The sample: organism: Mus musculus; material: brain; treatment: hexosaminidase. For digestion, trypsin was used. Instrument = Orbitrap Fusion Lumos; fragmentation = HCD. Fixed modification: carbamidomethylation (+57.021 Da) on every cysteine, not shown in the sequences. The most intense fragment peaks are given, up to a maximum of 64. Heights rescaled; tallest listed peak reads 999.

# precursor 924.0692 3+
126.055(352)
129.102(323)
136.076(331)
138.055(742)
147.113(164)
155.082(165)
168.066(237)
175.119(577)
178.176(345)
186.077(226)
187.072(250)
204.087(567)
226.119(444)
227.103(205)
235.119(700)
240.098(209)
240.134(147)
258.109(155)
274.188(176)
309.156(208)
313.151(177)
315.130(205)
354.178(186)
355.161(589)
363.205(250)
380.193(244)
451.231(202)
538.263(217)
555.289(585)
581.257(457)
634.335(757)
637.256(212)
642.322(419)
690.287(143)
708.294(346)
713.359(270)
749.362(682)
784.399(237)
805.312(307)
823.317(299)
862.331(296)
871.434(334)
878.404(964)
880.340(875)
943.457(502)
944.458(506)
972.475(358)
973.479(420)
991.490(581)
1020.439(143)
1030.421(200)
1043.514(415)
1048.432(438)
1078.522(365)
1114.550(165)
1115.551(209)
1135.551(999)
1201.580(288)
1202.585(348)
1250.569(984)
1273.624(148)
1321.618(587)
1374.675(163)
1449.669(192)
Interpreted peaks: 175.119 (y1 +R), 274.188 (y2 +V), 634.335 (y5 +SCI), 749.362 (y6 +D), 878.404 (y7 +E), 991.490 (y8 +L), 1078.522 (y9 +S), 1135.551 (y10 +G), 1250.569 (y11 +D), 1321.618 (y12 +A), 1449.669 (y13 +Q), 235.119 (b2 +HP), 637.256 (b6), 708.294 (b7 +A), 823.317 (b8 +N(+0.98)), 880.340 (b9 +G), 1048.432 (b11 +PA), 309.156 (y5-17(2+)), 973.479 (y8-18), 690.287 (b7-18), 805.312 (b8-18), 862.331 (b9-18), 1030.421 (b11-18), 1020.439 (a11), 155.082 (int(GP)), 187.072 (int(AN(+0.98))), 226.119 (int(GPA)), 240.098 (int(EQ-18)), 258.109 (int(EQ)), 313.151 (int(GPAS)), 315.130 (int(GEQ))
Shortlist:
- HPSDEAAN(+0.98)GPASGEQADGSLEDSCIVR [0.99]
Formula: C110H172N34O48S
Precursor mass error: +2.7 ppm
Share of listed intensity explained: 55%
Backbone bonds with an ion: 17 of 26
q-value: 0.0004
From protein: Sphingomyelin phosphodiesterase 3 (Smpd3, Q9JJY3)
Protein's organism: Mus musculus
Neutral mass: 2769.186 Da
Residues whose order the peaks leave open: H1-P2, S3-A6, P10-A11, S12-E14, S23-I25